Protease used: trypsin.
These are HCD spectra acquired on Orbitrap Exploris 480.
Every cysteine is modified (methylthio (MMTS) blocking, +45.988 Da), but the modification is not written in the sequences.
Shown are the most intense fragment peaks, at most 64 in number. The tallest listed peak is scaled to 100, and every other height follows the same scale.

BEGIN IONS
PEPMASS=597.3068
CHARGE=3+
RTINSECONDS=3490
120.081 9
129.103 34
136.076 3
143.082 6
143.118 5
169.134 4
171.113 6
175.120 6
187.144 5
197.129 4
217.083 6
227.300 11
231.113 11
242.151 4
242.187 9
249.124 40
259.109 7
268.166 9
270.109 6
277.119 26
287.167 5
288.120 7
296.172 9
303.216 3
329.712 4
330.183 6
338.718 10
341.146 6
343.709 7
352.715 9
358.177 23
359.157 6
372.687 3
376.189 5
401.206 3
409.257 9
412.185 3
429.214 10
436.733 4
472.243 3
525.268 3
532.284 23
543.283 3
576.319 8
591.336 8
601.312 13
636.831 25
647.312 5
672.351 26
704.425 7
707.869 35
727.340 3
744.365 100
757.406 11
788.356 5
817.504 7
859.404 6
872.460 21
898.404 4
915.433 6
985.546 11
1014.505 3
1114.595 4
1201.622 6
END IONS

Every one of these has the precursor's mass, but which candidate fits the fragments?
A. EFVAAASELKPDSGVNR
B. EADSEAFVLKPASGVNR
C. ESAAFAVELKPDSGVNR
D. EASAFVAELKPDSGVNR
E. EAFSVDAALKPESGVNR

A, peptide EFVAAASELKPDSGVNR.

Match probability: 0.99
Peaks accounted for: 744.37 y7; 249.12 a2; 707.87 y14^2+; 672.35 y13^2+; 277.12 b2; 636.83 y12^2+; 532.28 y5; 358.18 b3-18; 872.46 y8; 601.31 y11^2+; 985.55 y9; 757.41 y15^2+; 429.21 b4-18; 120.08 imm(F); 242.19 internal LK; 288.12 internal ASE; 259.11 b2-18; 143.08 internal AA; 171.11 internal VA; 270.11 internal ASE-18; 175.12 y1; 359.16 internal AASE; 1201.62 y11; 217.08 internal SE; 143.12 internal VA-28; 647.31 y6; 376.19 b3; 1114.60 y10; 436.73 y8^2+; 242.15 internal VAA; 372.69 y7^2+; 727.34 y7-17; 401.21 internal ASEL